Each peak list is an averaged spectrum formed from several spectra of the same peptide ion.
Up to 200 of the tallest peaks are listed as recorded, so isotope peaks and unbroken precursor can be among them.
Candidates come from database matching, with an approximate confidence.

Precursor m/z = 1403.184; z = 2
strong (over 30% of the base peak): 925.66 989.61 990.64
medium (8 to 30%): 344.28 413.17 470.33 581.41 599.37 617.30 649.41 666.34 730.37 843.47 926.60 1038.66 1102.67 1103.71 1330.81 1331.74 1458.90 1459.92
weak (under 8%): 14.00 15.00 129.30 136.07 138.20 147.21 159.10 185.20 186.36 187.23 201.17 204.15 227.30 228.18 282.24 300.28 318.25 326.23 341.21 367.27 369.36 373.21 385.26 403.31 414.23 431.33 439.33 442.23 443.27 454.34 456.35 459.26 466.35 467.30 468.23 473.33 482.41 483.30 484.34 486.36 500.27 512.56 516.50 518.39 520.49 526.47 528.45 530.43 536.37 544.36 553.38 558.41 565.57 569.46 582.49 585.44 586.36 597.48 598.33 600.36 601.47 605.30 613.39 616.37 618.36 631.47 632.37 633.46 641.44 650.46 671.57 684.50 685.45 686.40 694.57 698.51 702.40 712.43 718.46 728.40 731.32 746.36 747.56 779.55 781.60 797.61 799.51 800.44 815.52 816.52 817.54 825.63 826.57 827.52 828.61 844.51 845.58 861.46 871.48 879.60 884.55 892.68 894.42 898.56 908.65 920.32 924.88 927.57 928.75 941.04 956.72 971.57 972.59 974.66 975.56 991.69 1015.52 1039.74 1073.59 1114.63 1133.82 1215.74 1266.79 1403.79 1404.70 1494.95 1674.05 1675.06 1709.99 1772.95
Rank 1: SVIDDSISSEVDDIDIIPNEEM[+15.9949]LLK (0.99)
Chemical formula: C119H197N27O48S
Explained intensity: 36%
Cleavages seen: 14 of 24
What each peak is: y1 (147.21) | a2 (159.10) | b2 (187.23) | b3-H2O (282.24) | b3 (300.28) | y4 (520.49) | b5 (530.43) | b6-H2O (599.37) | b6 (617.30) | b6 13C (618.36) | y5-H2O (631.47) | y5-NH3 (632.37) | y5 (649.41) | a7 (702.40) | b7-H2O (712.43) | b7 (730.37) | b7 13C (731.32) | b8-H2O (799.51) | b8 (817.54) | y8-H2O (971.57) | y8 (989.61) | y8 13C (990.64) | b10-H2O (1015.52) | y18++ (1038.66) | y9 (1102.67) | y9 13C (1103.71) | b11-H2O (1114.63) | y10 (1215.74) | y11 (1330.81) | y11 13C (1331.74) | y15 (1772.95)

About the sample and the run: Species of origin: Zea mays. The fragmentation method was HCD. Low-resolution MS/MS; allow 0.5 m/z on fragment masses.